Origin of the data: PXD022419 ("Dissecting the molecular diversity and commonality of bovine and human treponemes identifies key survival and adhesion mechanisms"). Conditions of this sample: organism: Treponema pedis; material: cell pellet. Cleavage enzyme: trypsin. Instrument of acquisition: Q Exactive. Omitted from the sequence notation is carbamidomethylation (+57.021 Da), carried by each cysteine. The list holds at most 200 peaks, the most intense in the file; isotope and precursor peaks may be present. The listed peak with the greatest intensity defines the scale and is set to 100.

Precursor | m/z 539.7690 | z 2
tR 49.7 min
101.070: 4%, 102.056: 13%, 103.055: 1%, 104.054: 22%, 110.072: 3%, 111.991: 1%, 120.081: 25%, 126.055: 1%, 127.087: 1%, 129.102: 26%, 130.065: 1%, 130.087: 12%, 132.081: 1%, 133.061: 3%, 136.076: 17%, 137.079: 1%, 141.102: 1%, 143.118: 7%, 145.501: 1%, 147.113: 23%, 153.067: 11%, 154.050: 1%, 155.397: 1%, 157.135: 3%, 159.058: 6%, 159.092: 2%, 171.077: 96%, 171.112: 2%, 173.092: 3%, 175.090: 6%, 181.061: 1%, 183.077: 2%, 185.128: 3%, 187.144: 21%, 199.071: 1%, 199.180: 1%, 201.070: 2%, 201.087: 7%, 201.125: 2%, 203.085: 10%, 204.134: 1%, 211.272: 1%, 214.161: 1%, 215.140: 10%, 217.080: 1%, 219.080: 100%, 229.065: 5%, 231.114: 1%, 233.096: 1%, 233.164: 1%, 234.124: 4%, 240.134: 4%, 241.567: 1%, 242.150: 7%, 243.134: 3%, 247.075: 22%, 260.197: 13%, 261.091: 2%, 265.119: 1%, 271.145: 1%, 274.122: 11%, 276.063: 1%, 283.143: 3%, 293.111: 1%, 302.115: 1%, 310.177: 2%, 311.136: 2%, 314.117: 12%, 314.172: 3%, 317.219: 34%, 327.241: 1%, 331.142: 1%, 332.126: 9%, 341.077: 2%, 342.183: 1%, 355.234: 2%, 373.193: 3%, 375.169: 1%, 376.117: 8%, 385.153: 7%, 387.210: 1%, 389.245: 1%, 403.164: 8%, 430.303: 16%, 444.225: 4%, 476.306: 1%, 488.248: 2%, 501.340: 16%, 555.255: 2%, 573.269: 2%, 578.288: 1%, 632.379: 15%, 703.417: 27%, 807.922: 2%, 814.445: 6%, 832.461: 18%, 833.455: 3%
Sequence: DMEAMAIGLK - very high, 99%
Elemental formula: C45H79N11O15S2 | Cleavages seen: 8 of 9 | From protein: Tyrosine phenol-lyase (tpl, S6A8K6) | Position in protein: 301-310 | Neutral mass: 1077.523 Da
Peak annotations: y1+ 147.11 | y2+ 260.20 | y3+ 317.22 | y4+ 430.30 | y5+ 501.34 | y6+ 632.38 | y7+ 703.42 | y8+ 832.46 | b2+ 247.08 | b3+ 376.12 | y1-H2O+ 129.10 | y1-NH3+ 130.09 | y8-H2O+ 814.45 | b2-H2O+ 229.07 | a2+ 219.08 | int IG-CO 143.12 | int AI-CO 157.14 | int IG 171.11 | int EA-CO 173.09 | int AM-CO 175.09 | int EA-H2O 183.08 | int AI 185.13 | int EA 201.09 | int AM 203.09 | int ME-CO 233.10 | int AIG 242.15 | int ME 261.09 | int AMA 274.12 | int MEA-H2O 314.12 | int MEA 332.13 | int AIGL 355.23 | int MAIG 373.19 | int AMAI 387.21 | int EAMA 403.16 | imm E 102.06 | imm M 104.05